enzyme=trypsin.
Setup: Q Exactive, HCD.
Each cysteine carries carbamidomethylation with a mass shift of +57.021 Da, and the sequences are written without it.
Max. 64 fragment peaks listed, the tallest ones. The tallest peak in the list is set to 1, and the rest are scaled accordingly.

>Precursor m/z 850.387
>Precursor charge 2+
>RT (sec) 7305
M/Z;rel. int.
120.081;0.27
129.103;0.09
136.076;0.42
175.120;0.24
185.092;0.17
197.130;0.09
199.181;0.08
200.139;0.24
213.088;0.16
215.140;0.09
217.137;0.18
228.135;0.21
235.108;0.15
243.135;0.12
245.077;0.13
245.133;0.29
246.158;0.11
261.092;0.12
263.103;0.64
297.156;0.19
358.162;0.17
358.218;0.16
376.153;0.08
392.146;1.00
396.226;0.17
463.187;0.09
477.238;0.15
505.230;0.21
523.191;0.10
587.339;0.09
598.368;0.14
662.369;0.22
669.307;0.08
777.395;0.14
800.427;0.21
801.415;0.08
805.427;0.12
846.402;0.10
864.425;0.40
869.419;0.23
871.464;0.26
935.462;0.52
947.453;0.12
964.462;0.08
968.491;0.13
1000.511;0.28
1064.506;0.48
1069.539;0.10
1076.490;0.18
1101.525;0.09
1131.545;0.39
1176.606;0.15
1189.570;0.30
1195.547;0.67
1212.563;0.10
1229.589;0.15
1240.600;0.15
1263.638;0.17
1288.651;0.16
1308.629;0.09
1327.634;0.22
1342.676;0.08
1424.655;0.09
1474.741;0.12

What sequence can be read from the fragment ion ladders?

The neutral mass of the precursor (m/z 850.387, 2+) is 1698.759 Da.

From a start of water plus a proton (19.018), the y ions read from the C-terminal end:
y1 175.120: +156.102 = R
y2 246.158: +71.038 = A
y? 662.369: +416.211 = a gap, not read here
y? 777.395: +115.026 = D
y? 864.425: +87.030 = S
y? 935.462: +71.037 = A
y? 1064.506: +129.044 = E
y? 1195.547: +131.041 = M
y? 1308.629: +113.082 = L/I
From: last y ion; to: whole peptide (MH+); difference: 391.14 = a gap, not read here

The b ladder begins at 1.007 (a proton) and is read from the N-terminus:
b2 263.103: +262.096 = tentatively D + F, or M + M, order unknown
b3 392.146: +129.043 = E
b4 505.230: +113.084 = L/I

Together the steps give {262.096}ELMEASD{416.211}AR, with each open stretch written as its mass. I and L are not distinguished.

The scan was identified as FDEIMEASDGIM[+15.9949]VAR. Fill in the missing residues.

262.096: FD, 262.095 by calculation
416.211: GIM[+15.9949]V, 416.209 by calculation
Total: 1698.759 Da calculated, 1698.759 Da from the precursor.

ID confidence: 99%
Matched peaks: 175.12 is y_1 | 246.16 is y_2 | 662.37 is y_6 | 777.40 is y_7 | 864.43 is y_8 | 935.46 is y_9 | 1064.51 is y_10 | 1195.55 is y_11 | 1308.63 is y_12 | 263.10 is b_2 | 392.15 is b_3 | 505.23 is b_4 | 598.37 is y_6-CH4SO | 800.43 is y_8-CH4SO | 871.46 is y_9-CH4SO | 1000.51 is y_10-CH4SO | 1131.55 is y_11-CH4SO | 235.11 is a_2 | 477.24 is a_4 | 215.14 is internal EI-CO | 217.14 is internal IM-CO | 243.14 is internal EI | 245.08 is internal DE | 245.13 is internal IM | 261.09 is internal ME | 358.16 is internal DEI | 120.08 is Imm-F